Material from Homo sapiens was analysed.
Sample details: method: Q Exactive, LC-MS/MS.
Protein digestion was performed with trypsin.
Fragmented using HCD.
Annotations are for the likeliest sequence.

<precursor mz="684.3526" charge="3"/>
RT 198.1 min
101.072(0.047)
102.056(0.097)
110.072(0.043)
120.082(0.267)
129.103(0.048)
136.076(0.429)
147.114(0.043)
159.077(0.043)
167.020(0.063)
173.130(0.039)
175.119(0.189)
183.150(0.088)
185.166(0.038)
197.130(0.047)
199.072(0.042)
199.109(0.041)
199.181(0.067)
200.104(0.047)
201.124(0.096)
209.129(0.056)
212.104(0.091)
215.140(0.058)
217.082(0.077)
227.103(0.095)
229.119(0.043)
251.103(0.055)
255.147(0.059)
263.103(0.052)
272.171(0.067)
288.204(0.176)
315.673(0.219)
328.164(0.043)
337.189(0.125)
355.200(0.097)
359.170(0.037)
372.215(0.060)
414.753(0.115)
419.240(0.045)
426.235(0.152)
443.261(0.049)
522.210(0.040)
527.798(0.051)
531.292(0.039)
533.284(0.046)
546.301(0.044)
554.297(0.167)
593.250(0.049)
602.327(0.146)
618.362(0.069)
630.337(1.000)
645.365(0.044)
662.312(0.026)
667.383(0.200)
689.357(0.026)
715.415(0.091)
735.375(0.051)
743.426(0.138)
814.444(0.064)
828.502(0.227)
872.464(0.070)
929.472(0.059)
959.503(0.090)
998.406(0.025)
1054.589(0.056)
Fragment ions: 101.07 = imm Q | 102.06 = imm E | 120.08 = imm F | 136.08 = imm Y | 175.12 = y1 | 200.10 = internal-QA | 212.10 = internal-PN | 255.15 = y2-NH3 | 263.10 = internal-FD | 272.17 = y2 | 315.67 = y5^2 | 328.16 = internal-QAQ | 359.17 = internal-PNF | 372.22 = y6^2 | 419.24 = y3 | 533.28 = y4 | 630.34 = y5 | 743.43 = y6 | 872.46 = y7 | 929.47 = y8
Sequence: (ac)-LTQAQIFDYGEIPNFPR, confident, 99%
Mods: acetylation on the N-terminus
Chemical formula: C95H139N23O28
Error: +9.7 ppm
Bond coverage: 8 of 16
From protein: Purine nucleoside phosphorylase (PNP, P00491)
Location: 42-58
Neutral mass: 2050.036 Da